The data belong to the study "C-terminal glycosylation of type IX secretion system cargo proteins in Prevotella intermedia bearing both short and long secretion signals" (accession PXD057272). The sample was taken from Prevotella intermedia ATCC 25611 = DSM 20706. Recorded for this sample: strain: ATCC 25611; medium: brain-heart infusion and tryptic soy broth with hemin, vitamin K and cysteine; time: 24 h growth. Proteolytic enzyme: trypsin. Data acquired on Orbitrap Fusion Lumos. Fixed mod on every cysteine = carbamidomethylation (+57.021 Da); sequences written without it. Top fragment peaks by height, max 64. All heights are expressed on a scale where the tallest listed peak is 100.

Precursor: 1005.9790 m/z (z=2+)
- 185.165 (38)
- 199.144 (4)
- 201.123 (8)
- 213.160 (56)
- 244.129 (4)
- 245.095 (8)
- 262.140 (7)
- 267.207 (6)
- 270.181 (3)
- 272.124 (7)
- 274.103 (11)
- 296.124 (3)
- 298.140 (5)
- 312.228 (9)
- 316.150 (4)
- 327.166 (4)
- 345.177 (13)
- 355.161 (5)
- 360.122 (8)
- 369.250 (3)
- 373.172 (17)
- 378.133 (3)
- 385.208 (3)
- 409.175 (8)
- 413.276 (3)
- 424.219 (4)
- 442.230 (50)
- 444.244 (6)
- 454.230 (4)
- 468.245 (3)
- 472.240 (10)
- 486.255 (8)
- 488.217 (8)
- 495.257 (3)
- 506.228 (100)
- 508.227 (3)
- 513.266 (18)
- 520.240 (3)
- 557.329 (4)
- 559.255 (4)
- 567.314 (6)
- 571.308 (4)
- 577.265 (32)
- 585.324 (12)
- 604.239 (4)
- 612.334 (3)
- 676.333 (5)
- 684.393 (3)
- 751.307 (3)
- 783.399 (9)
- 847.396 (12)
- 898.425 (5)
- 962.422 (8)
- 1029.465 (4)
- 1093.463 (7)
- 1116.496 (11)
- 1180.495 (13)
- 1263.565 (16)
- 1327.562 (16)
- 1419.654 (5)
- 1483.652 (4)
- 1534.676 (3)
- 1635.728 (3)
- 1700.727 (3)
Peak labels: 506.228 -> y4 | 213.160 -> b2 | 442.230 -> y4-CH4SO | 185.165 -> a2 | 577.265 -> y5 | 513.266 -> y5-CH4SO | 373.172 -> int. VTDG | 1263.565 -> y12-CH4SO | 1327.562 -> y12 | 345.177 -> y3-CH4SO | 1180.495 -> y11 | 847.396 -> y8 | 585.324 -> b6 | 274.103 -> int. TDG | 1116.496 -> y11-CH4SO | 783.399 -> y8-CH4SO | 312.228 -> b3 | 201.123 -> int. VT | 245.095 -> int. PM(ox) | 409.175 -> y3 | 962.422 -> y9 | 488.217 -> y4-H2O | 360.122 -> int. PM(ox)D | 262.140 -> y2 | 272.124 -> int. DGV | 1093.463 -> y10 | 567.314 -> b6-H2O | 676.333 -> y6 | 898.425 -> y9-CH4SO | 1419.654 -> y14-CH4SO | 298.140 -> int. VTD-H2O | 1029.465 -> y10-CH4SO | 1483.652 -> y14 | 244.129 -> y2-H2O | 557.329 -> a6 | 199.144 -> int. VV | 559.255 -> y5-H2O | 316.150 -> int. VTD | 413.276 -> b4 | 612.334 -> y6-CH4SO | 684.393 -> b7 | 1534.676 -> y15-CH4SO | 1635.728 -> y16-CH4SO
Best candidate: IVVTDGVFSMDGNVAPM(ox)DK
How sure: 99%
Mods: oxidation on M17; Chemical formula: C86H139N21O30S2; Calculated monoisotopic mass: 2009.9438 Da; Backbone bonds with an ion: 15 of 18; Measured neutral mass: 2009.943 Da; Stretches of unproven order: I1-V2, G12-N13, D18-K19